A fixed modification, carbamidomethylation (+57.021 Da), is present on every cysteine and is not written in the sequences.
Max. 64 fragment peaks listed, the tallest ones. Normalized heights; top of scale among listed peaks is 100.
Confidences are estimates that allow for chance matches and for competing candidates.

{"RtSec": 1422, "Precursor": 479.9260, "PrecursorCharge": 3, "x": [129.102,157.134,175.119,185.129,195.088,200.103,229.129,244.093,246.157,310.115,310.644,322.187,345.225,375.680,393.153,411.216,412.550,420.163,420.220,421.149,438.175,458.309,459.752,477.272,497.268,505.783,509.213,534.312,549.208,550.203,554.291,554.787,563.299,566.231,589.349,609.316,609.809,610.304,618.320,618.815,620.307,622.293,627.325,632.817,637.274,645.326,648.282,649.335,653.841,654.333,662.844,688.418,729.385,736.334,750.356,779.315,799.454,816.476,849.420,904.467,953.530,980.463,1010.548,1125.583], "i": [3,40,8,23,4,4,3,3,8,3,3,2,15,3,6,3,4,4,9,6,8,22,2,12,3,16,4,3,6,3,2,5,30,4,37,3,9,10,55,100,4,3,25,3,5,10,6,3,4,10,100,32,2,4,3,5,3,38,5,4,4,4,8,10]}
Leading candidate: LAQDGHQVMLVAR
ID confidence: 99%
PTMs: none
Share of listed intensity explained: 83%
Backbone bonds with an ion: 12 of 12
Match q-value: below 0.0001
Matched peaks:
- a2, 157.13
- y1, 175.12
- b2, 185.13
- int GH, 195.09
- int AQ, 200.10
- y2-NH3, 229.13
- int QD, 244.09
- y2, 246.16
- int DGH, 310.12
- y3, 345.23
- b7++, 375.68
- int QDGH, 438.18
- y4, 458.31
- y8++, 477.27
- y9-NH3++, 497.27
- y9++, 505.78
- y10-H2O++, 554.29
- y10-NH3++, 554.79
- y10++, 563.30
- y5, 589.35
- y11-H2O++, 618.32
- y11-NH3++, 618.82
- b6, 622.29
- y11++, 627.33
- y12-H2O++, 653.84
- y12-NH3++, 654.33
- y12++, 662.84
- y6, 688.42
- b7, 750.36
- y7-NH3, 799.45
- y7, 816.48
- b8, 849.42
- y8, 953.53
- b9, 980.46
- y9, 1010.55
- y10, 1125.58

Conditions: Sample origin: Ferrimicrobium acidiphilum DSM 19497. Recorded for this sample: strain: DSM 19497; material: cells. Digestion was done with trypsin. MS instrument: Orbitrap Fusion | fragmentation: HCD.